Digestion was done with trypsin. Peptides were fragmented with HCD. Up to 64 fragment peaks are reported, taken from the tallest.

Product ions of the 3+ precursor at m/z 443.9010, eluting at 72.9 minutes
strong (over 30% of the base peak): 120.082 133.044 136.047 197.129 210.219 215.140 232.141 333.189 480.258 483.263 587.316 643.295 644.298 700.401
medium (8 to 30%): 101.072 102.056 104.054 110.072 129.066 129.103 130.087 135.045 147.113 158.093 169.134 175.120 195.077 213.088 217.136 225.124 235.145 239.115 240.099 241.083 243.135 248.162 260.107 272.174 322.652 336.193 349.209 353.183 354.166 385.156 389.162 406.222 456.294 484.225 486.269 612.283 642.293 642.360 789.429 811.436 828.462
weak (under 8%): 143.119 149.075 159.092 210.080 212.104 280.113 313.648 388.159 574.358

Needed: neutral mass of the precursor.
1328.681 Da [(m/z − 1.00728) × 3].

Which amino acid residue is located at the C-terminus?
Lysine, i.e. K.

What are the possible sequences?
QELMQLTHTTK
Confidence: 99%

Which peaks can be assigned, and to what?
480.258 -> y8^2 | 587.316 -> y5 | 700.401 -> y6 | 104.054 -> imm. M | 129.103 -> y1-H2O | 147.113 -> y1 | 486.269 -> y4 | 101.072 -> a1 | 349.209 -> y3 | 353.183 -> b3-H2O | 828.462 -> y7 | 612.283 -> b5-H2O | 484.225 -> b4-H2O | 354.166 -> b3-NH3 | 110.072 -> imm. H | 406.222 -> y7-NH3^2 | 811.436 -> y7-NH3 | 130.087 -> y1-NH3 | 248.162 -> y2 | 241.083 -> b2-NH3 | 102.056 -> imm. E | 240.099 -> b2-H2O

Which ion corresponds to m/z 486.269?
Ion y4 is the peak at m/z 486.269: the last 4 residues (HTTK), charge 1+.